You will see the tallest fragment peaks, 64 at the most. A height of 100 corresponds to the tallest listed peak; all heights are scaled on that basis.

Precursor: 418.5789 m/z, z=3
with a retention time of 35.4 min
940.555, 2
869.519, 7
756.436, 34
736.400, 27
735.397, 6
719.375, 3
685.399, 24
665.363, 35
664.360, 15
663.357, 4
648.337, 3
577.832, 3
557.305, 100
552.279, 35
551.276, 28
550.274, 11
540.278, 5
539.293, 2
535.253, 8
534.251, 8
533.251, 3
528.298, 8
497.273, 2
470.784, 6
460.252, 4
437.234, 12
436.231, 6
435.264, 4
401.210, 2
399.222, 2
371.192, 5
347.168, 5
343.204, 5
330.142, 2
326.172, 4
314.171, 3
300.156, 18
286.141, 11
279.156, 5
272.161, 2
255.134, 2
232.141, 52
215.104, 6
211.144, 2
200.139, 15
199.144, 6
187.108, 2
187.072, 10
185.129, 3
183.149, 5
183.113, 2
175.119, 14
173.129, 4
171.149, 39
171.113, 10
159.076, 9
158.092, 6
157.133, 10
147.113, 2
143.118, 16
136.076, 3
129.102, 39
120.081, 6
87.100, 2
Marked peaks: 175.12 (y1); 232.14 (y2); 347.17 (y3); 460.25 (y4); 557.31 (y5); 279.16 (y5^2); 685.40 (y6); 343.20 (y6^2); 756.44 (y7); 869.52 (y8); 435.26 (y8^2); 940.56 (y9); 470.78 (y9^2); 528.30 (y10^2); 577.83 (y11^2); 199.14 (b2); 314.17 (b3); 158.09 (y1-NH3); 330.14 (y3-NH3); 539.29 (y5-H2O); 540.28 (y5-NH3); 171.15 (a2); 157.13 (internal AL-CO); 159.08 (internal N[+0.9840]A-CO); 183.15 (internal PI-CO); 185.13 (internal AL); 187.07 (internal N[+0.9840]A); 187.11 (internal VN[+0.9840]-CO); 200.14 (internal AK); 211.14 (internal PI); 215.10 (internal VN[+0.9840]); 286.14 (internal VN[+0.9840]A); 300.16 (internal N[+0.9840]AL); 326.17 (internal PID); 371.19 (internal N[+0.9840]ALA); 399.22 (internal VN[+0.9840]AL)
Sequence: VVN[+0.9840]ALAKPIDGR
Assignment confidence: almost certain, 99%
Modified residues: deamidation on N3 | Calculated monoisotopic mass: 1252.7139 Da | Explained intensity: 60% | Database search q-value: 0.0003 | Observed mass: 1252.715 Da | Stretches of unproven order: none

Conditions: Sample source (organism): Lathyrus oleraceus. Sample details: material: chloroplast membrane fraction; extract: sucrose gradient membrane fraction, in-gel tryptic digest. The digesting enzyme was trypsin. Mass spectrometer used: Orbitrap Eclipse.